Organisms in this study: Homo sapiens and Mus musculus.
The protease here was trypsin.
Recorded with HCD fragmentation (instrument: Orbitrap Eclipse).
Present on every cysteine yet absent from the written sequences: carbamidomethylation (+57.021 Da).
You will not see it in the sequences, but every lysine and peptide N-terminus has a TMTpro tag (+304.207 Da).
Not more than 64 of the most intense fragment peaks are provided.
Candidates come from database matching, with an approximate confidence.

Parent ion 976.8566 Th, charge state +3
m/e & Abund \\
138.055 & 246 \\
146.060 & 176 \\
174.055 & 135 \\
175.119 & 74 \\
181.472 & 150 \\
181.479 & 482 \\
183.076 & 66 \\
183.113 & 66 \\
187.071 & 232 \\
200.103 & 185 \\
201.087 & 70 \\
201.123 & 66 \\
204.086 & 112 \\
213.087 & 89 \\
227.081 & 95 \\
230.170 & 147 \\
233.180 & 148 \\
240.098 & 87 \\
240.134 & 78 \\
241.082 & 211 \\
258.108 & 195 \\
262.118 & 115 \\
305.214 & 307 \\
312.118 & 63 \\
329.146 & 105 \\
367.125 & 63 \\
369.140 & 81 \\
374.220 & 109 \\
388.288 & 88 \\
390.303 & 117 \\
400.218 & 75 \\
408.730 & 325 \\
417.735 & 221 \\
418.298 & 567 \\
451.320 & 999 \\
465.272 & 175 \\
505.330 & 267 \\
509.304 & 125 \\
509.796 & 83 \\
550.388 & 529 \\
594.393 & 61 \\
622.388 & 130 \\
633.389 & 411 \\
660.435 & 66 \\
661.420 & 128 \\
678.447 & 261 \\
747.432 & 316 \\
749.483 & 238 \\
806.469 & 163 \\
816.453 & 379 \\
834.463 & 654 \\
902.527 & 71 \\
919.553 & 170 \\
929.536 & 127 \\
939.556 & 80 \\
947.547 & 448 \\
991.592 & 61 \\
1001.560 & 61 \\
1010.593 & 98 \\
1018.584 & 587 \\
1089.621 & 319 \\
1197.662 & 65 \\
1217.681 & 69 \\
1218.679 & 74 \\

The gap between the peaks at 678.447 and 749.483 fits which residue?
Delta = 71.036; match: alanine (A) (residue mass 71.037).

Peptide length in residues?
Number of residues: 22.

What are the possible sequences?
LSQNSLAAQEEGSLGEAW[+3.9949]AQVK
Estimated confidence: 90%

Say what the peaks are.
y1 at 451.320 | y2 at 550.388 | y3 at 678.447 | y4 at 749.483 | y5 at 939.556 | y6 at 1010.593 | b1 at 418.298 | b2 at 505.330 | b3 at 633.389 | b4 at 747.432 | b5 at 834.463 | b6 at 947.547 | b7 at 1018.584 | b8 at 1089.621 | b9 at 1217.681 | y3-18 at 660.435 | y3-17 at 661.420 | b5-18 at 816.453 | b6-18 at 929.536 | b7-17 at 1001.560 | a1 at 390.303 | a5 at 806.469 | a6 at 919.553 | int EA-18 at 183.076 | int SL-18 at 183.113 | int EG at 187.071 | int AQ at 200.103 | int EA at 201.087 | int SL at 201.123 | int QE-18 at 240.098 | int QE at 258.108 | int AW[+3.9949] at 262.118 | int AQE at 329.146 | intact tag at 305.214 | b9 13C at 1218.679

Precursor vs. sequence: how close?
The expected m/z is 976.8568, making the error -0.2 ppm.